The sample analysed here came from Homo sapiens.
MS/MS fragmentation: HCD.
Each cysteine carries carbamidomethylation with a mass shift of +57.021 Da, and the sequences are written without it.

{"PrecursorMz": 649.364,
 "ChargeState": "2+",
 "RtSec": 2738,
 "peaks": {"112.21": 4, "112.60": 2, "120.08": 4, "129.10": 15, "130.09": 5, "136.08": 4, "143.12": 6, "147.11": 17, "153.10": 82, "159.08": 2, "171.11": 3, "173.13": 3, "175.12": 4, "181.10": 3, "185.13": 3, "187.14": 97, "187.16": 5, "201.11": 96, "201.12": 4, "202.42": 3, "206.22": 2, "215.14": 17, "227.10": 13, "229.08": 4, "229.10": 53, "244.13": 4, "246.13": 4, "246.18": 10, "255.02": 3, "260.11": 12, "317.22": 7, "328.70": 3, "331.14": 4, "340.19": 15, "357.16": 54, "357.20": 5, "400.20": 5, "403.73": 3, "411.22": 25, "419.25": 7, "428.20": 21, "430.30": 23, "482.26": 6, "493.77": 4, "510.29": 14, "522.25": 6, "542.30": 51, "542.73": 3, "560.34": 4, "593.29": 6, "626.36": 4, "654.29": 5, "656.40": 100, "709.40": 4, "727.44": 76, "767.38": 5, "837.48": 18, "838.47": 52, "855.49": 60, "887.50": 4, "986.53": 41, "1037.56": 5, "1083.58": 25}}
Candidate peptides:
1) TLPMQAPELAVK (near certain)
Calculated monoisotopic mass: 1296.7112 Da; Share of listed intensity explained: 83%; Cleavages seen: 9 of 11; Source protein: 2-amino-3-carboxymuconate-6-semialdehyde decarboxylase (ACMSD, Q8TDX5); Neutral mass: 1296.713 Da
Annotated peaks: y6 at 656.40, a2 at 187.14, PM-CO internal at 201.11, y7 at 727.44, y8 at 855.49, PMQ internal at 357.16, PM internal at 229.10, y8-NH3 at 838.47, y10++ at 542.30, y9 at 986.53, APEL internal at 411.22, y10 at 1083.58, y4 at 430.30, PMQA internal at 428.20, y8-H2O at 837.48, y1 at 147.11, b2 at 215.14, y1-H2O at 129.10, PEL internal at 340.19, PELAV internal at 510.29, PE internal at 227.10, MQ internal at 260.11, y2 at 246.18, y3 at 317.22, y8-H2O++ at 419.25, AV-CO internal at 143.12, y1-NH3 at 130.09, PMQAPE internal at 654.29, y9++ at 493.77, MQA internal at 331.14, y6++ at 328.70, LA internal at 185.13, AV internal at 171.11